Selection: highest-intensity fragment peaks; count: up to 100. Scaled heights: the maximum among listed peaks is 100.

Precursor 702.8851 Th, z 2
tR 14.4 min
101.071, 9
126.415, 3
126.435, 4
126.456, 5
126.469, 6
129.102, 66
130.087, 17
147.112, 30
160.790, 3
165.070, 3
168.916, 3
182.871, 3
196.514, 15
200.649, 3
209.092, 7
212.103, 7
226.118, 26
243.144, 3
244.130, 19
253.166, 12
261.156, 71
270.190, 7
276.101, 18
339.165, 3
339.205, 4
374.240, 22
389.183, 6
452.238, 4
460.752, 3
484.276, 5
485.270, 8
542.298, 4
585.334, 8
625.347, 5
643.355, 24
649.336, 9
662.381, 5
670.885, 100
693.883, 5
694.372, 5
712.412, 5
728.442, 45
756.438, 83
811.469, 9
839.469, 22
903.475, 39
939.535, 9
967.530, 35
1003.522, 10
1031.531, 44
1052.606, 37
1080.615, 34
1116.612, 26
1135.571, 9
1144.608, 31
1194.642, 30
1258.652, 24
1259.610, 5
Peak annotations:
147.112  y1+
261.156  y2+
374.240  y3+
649.336  y5+
1135.571  y10+
270.190  b2+
542.298  b5+
643.355  b6+
756.438  b7+
903.475  b8+
452.238  b8++
1031.531  b9+
1144.608  b10+
1258.652  b11+
129.102  y1-H2O+
130.087  y1-NH3+
243.144  y2-H2O+
244.130  y2-NH3+
485.270  y4-NH3+
585.334  y5-CH4SO+
253.166  b2-NH3+
625.347  b6-H2O+
839.469  b8-CH4SO+
967.530  b9-CH4SO+
1080.615  b10-CH4SO+
728.442  a7+
1116.612  a10+
670.885  precursor-CH4SO++
693.883  precursor-H2O++
694.372  precursor-NH3++
276.101  internal-M(+15.99)Q
389.183  internal-IM(+15.99)Q
101.071  immonium Q
ID: IRANSTIM(+15.99)QLNK (near certain)
Chemical formula: C58H105N19O19S
Precursor error: +0.1 ppm
Explained intensity: 80%
Cleavages seen: 8 of 11
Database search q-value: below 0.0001
Stretches of unproven order: I1-R2, A3-S5

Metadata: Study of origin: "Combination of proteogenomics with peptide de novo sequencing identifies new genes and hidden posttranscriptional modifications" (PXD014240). Sampled organism(s): Sordaria macrospora. The sample: strain: R19027 (wild type); genotype: wild type; genome: PRJNA391581; material: mycelium; time: 7 days; medium: BMM liquid medium; method: trypsin digestion, pH 8. The protease here was trypsin.